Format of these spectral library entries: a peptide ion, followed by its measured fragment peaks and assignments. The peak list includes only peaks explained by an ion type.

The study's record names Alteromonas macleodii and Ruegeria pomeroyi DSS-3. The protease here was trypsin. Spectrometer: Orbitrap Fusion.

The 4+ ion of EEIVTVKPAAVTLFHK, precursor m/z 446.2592
231.097 / 32 (a2)
240.134 / 58 (int(PAA))
241.082 / 45 (b2-H2O)
259.092 / 36 (b2)
266.160 / 46 (y2-H2O)
284.171 / 86 (y2)
339.200 / 28 (int(PAAV))
354.165 / 32 (b3-H2O)
368.228 / 74 (int(KPAA))
398.217 / 13 (int(LFH))
431.240 / 88 (y3)
492.285 / 33 (y9^2)
499.265 / 13 (int(TLFH))
544.323 / 45 (y4)
556.334 / 38 (y10^2)
645.370 / 100 (y5)
744.438 / 15 (y6)
983.572 / 69 (y9)
Posterior probability: 0.99